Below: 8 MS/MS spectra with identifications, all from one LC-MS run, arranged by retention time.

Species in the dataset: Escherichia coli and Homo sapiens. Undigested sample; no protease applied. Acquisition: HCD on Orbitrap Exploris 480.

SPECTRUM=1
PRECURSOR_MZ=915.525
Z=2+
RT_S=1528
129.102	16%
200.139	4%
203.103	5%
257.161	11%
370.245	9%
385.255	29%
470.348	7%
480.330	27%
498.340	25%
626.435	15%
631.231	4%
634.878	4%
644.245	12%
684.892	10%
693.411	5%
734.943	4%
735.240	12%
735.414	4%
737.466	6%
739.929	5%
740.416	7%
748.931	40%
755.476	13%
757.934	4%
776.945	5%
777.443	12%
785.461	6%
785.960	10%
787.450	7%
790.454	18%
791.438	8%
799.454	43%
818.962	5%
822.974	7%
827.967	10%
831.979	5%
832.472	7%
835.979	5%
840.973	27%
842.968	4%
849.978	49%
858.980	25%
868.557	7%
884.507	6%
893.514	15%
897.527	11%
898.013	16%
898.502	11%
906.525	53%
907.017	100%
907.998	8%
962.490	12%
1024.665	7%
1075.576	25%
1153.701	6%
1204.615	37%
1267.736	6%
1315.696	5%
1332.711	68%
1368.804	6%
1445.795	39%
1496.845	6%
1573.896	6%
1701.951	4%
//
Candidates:
1) KGAKIKELRENTQTTI, probability 0.99
Mods: none
Share of listed intensity explained: 75%
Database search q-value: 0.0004
Order not fixed by the main ion series: N11-T12
Peak assignments: 200.139 -> int AK; 203.103 -> int TT; 257.161 -> b3; 370.245 -> int GAKI; 385.255 -> b4; 470.348 -> a5; 480.330 -> b5-H2O; 498.340 -> b5; 626.435 -> b6; 737.466 -> b7-H2O; 739.929 -> b13-H2O++; 740.416 -> b13-NH3++; 748.931 -> b13++; 755.476 -> b7; 787.450 -> y13++; 790.454 -> b14-H2O++; 799.454 -> b14++; 822.974 -> y14++; 840.973 -> b15-H2O++; 842.968 -> y15-NH3++; 849.978 -> b15++; 868.557 -> b8; 906.525 -> precursor-H2O++; 907.017 -> precursor-NH3++; 962.490 -> y8; 1024.665 -> b9; 1075.576 -> y9; 1153.701 -> b10; 1204.615 -> y10; 1315.696 -> y11-NH3; 1332.711 -> y11; 1368.804 -> b12; 1445.795 -> y12; 1496.845 -> b13; 1573.896 -> y13; 1701.951 -> y15

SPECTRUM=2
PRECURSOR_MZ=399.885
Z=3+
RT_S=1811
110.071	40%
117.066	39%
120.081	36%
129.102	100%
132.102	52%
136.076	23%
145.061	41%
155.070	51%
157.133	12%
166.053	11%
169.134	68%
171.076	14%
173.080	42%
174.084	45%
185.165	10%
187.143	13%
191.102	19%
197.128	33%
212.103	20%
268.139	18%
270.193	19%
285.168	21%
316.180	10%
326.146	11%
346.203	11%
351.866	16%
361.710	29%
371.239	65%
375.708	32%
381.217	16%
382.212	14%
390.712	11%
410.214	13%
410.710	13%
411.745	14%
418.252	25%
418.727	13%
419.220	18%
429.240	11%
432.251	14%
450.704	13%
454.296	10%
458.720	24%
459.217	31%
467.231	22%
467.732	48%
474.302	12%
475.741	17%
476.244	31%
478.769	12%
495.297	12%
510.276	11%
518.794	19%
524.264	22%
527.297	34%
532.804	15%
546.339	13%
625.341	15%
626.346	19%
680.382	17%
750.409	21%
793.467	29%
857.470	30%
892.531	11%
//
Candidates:
1) GSPVLM(+15.99)RHLTA, probability 0.90
Mods: oxidation on M6
Share of listed intensity explained: 20%
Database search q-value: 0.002
Order not fixed by the main ion series: G1-S2, L5-L9, T10-A11
Peak assignments: 110.071 -> Imm-H; 117.066 -> a2; 145.061 -> b2; 191.102 -> y2; 351.866 -> y9+++; 429.240 -> y7++; 478.769 -> y8++; 495.297 -> y9-CH4SO++; 527.297 -> y9++; 680.382 -> y6-CH4SO; 793.467 -> y7-CH4SO; 857.470 -> y7; 892.531 -> y8-CH4SO

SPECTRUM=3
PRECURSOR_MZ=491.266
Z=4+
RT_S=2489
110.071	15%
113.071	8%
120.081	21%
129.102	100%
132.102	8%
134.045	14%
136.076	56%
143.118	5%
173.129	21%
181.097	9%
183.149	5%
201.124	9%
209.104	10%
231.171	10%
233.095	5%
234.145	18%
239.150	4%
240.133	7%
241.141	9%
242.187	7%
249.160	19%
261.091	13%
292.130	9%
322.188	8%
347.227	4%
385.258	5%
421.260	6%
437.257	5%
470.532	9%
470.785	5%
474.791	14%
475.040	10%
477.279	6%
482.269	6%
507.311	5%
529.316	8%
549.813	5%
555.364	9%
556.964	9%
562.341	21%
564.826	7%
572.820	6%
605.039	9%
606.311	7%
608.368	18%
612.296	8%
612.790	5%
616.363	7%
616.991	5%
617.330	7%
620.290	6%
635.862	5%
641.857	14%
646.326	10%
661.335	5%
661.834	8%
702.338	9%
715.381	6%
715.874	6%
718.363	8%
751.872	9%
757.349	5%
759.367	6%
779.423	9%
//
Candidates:
1) LYQKADDGRPFPQVIKS, probability 0.90
Mods: none
Share of listed intensity explained: 25%
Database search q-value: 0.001
Order not fixed by the main ion series: Y2-Q3, A5-D7, G8-F11, P12-V14, K16-S17
Peak assignments: 120.081 -> Imm-F; 136.076 -> Imm-Y; 234.145 -> y2; 249.160 -> a2; 347.227 -> y3; 564.826 -> y10++; 616.991 -> y16+++; 617.330 -> y16+++ isotope; 646.326 -> b11++; 702.338 -> b6-NH3; 715.381 -> y13++; 779.423 -> y14++

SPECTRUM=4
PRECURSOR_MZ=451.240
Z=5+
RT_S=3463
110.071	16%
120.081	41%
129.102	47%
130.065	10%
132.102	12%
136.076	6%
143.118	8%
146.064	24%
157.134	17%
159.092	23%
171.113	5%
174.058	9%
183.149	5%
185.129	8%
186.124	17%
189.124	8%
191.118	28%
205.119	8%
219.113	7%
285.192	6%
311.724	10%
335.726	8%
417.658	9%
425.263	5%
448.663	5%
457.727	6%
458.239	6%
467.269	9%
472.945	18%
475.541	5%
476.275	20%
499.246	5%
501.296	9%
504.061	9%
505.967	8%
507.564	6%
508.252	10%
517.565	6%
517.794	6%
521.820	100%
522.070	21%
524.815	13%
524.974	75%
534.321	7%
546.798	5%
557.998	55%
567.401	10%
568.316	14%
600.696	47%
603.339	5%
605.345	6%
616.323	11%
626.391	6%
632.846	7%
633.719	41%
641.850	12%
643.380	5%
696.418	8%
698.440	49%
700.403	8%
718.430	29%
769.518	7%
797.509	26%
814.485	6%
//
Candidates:
1) HGIRFSSETWQNLGTLHRL, probability 0.90
Mods: none
Share of listed intensity explained: 13%
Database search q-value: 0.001
Order not fixed by the main ion series: H1-E8, W10-L13, G14-L16, H17-R18
Peak assignments: 110.071 -> Imm-H; 120.081 -> Imm-F; 132.102 -> y1; 159.092 -> Imm-W; 425.263 -> y3; 457.727 -> b8++; 499.246 -> b9-H2O++; 508.252 -> b9++; 517.794 -> y9-NH3++; 696.418 -> y6

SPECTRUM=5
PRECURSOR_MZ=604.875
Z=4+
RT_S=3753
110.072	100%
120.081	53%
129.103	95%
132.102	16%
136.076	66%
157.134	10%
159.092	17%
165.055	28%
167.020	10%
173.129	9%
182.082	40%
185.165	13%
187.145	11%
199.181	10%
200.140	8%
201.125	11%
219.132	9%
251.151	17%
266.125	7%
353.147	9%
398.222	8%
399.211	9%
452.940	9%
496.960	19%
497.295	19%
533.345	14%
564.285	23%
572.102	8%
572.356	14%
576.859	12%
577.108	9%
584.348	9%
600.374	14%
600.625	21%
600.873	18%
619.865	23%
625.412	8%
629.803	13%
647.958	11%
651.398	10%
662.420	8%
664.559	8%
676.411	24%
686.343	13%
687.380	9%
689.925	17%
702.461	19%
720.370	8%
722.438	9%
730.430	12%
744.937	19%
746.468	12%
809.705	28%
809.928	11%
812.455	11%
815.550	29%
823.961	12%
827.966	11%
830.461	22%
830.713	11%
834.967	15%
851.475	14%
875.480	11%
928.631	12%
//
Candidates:
1) VLRLKGSGNLEAIHIIKKLGGSL, probability 0.90
Mods: none
Share of listed intensity explained: 38%
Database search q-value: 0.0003
Order not fixed by the main ion series: V1-N9, K17-G21
Peak assignments: 110.072 -> Imm-H; 132.102 -> y1; 185.165 -> a2; 201.125 -> y2-H2O; 219.132 -> y2; 496.960 -> b14+++; 497.295 -> b14+++ isotope; 533.345 -> y10++; 572.356 -> b16+++; 584.348 -> b11++; 600.374 -> precursor-H2O++++; 600.625 -> precursor-NH3++++; 600.873 -> precursor-NH3++++ isotope; 619.865 -> b12++; 625.412 -> y12++; 676.411 -> b13++; 689.925 -> y13++; 702.461 -> y7; 744.937 -> b14++; 746.468 -> y14++; 815.550 -> y8; 928.631 -> y9

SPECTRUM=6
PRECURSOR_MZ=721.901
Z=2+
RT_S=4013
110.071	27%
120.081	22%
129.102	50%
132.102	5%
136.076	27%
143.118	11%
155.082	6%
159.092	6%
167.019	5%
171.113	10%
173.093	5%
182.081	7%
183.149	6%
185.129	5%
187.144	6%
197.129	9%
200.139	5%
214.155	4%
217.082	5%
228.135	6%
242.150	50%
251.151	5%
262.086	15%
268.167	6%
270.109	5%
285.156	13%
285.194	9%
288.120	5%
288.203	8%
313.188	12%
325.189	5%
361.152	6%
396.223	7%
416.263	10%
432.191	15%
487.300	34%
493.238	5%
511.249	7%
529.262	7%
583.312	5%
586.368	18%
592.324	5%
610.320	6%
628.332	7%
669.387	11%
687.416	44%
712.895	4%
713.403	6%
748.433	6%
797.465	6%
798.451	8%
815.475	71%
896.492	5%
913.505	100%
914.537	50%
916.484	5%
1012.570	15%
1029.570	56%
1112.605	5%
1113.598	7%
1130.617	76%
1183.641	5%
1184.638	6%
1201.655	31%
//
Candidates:
1) AGLATDVQTVAQRL, probability 0.99
Mods: none
Share of listed intensity explained: 60%
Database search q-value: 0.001
Order not fixed by the main ion series: A1-L3
Peak assignments: 132.102 -> y1; 155.082 -> int AT-H2O; 173.093 -> int AT; 185.129 -> int LA; 200.139 -> int VQ-CO; 214.155 -> a3; 217.082 -> int TD; 228.135 -> int VQ; 242.150 -> b3; 270.109 -> int ATD-H2O; 285.194 -> a4; 288.120 -> int ATD; 288.203 -> y2; 313.188 -> b4; 396.223 -> b5-H2O; 416.263 -> y3; 487.300 -> y4; 511.249 -> b6-H2O; 529.262 -> b6; 586.368 -> y5; 592.324 -> y11-H2O++; 610.320 -> b7-H2O; 628.332 -> b7; 687.416 -> y6; 712.895 -> precursor-H2O++; 713.403 -> precursor-H2O++ isotope; 797.465 -> y7-H2O; 798.451 -> y7-NH3; 815.475 -> y7; 914.537 -> y8; 1029.570 -> y9; 1112.605 -> y10-H2O; 1113.598 -> y10-NH3; 1130.617 -> y10; 1183.641 -> y11-H2O; 1184.638 -> y11-NH3; 1201.655 -> y11
Probable second peptide in the scan: AVNM(+15.99)VPFPRLHF/2 at m/z 722.38, with 171.113 -> b2; 285.156 -> b3; 432.191 -> b4; 669.387 -> y5; 913.505 -> y7; 1012.570 -> y8

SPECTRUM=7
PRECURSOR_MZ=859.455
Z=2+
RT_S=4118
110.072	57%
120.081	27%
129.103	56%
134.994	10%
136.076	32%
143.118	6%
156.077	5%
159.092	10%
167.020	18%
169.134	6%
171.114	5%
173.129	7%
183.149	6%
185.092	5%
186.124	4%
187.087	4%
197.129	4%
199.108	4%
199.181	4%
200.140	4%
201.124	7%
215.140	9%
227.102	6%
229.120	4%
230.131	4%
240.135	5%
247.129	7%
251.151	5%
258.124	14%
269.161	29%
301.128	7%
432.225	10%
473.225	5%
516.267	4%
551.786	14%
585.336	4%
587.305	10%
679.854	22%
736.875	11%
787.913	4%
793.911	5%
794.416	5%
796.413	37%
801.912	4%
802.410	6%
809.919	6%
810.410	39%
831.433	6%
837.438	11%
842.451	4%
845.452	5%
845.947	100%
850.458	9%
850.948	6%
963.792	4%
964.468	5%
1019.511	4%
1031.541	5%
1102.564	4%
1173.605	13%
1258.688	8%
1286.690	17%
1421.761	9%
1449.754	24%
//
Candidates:
1) (-17.03)-QHLIAREAEAAIYHL, probability 0.99
Mods: cyclisation to pyroglutamate on the N-terminus
Share of listed intensity explained: 33%
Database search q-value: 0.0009
Order not fixed by the main ion series: Q1-E9
Peak assignments: 110.072 -> Imm-H; 136.076 -> Imm-Y; 251.151 -> y2-H2O; 269.161 -> y2; 432.225 -> y3; 516.267 -> b9++; 551.786 -> b10++; 587.305 -> b11++; 793.911 -> b14++; 794.416 -> b14++ isotope; 850.458 -> precursor-H2O++; 850.948 -> precursor-NH3++; 1102.564 -> b10; 1173.605 -> b11; 1258.688 -> a12; 1286.690 -> b12; 1421.761 -> a13; 1449.754 -> b13

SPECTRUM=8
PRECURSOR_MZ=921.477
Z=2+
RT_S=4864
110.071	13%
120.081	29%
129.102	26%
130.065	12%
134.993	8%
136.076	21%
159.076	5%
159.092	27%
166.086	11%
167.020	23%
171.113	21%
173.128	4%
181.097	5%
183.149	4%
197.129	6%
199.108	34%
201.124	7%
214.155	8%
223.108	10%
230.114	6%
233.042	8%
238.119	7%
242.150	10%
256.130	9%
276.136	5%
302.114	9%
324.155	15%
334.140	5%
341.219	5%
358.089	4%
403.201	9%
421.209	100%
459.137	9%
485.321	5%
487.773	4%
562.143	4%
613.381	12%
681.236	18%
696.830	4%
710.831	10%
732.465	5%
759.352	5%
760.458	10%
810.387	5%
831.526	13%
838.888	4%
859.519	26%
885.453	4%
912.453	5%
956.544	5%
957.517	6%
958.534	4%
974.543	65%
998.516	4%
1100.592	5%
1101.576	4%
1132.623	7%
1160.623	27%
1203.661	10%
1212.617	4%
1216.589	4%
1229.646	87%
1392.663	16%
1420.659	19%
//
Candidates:
1) QLVTALCDIKQAYTQF, probability 0.90
Mods: none
Share of listed intensity explained: 12%
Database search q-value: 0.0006
Order not fixed by the main ion series: Q1-L2, T4-L6, C7-D8, K10-Q15
Peak assignments: 120.081 -> Imm-F; 136.076 -> Imm-Y; 166.086 -> y1; 214.155 -> a2; 242.150 -> b2; 276.136 -> y2-H2O; 341.219 -> b3; 885.453 -> y7; 957.517 -> b9; 998.516 -> y8; 1216.589 -> y10